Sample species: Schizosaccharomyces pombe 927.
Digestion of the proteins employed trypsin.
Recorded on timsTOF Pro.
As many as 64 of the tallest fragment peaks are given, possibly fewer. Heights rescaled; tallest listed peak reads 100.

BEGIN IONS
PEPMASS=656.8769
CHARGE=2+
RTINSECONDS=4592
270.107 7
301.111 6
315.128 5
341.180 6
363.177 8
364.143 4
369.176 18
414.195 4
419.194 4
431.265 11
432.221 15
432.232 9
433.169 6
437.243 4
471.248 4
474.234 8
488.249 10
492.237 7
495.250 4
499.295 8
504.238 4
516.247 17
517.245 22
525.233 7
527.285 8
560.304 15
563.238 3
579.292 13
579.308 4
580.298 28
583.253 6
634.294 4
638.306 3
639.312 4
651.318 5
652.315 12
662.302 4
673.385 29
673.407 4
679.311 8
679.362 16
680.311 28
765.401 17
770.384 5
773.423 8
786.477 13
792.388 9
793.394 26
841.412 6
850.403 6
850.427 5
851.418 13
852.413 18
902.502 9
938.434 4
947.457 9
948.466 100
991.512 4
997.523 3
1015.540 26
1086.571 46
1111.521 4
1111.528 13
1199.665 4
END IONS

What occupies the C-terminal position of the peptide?
Lysine (K)

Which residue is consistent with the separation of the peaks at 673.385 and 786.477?
The observed gap, 113.092, agrees with the residue mass of leucine or isoleucine (L/I), 113.084.

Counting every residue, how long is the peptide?
Residues: 12.

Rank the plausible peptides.
ILANDLLENAVK
Confidence: confident, 99%
Next best: none

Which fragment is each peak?
315.128 internal ENA, 414.195 internal LAND, 431.265 y4+, 471.248 internal DLLE, 527.285 b5+, 560.304 y5+, 673.385 y6+, 786.477 y7+, 997.523 y9-H2O+, 1015.540 y9+, 1086.571 y10+, 1199.665 y11+

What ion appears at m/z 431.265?
The ion observed at m/z 431.265 is y4+. It represents the last 4 residues (NAVK), charge 1+.

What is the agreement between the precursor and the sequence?
Error in ppm: -0.4 (calculated m/z 656.8772).

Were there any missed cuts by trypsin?
None were missed.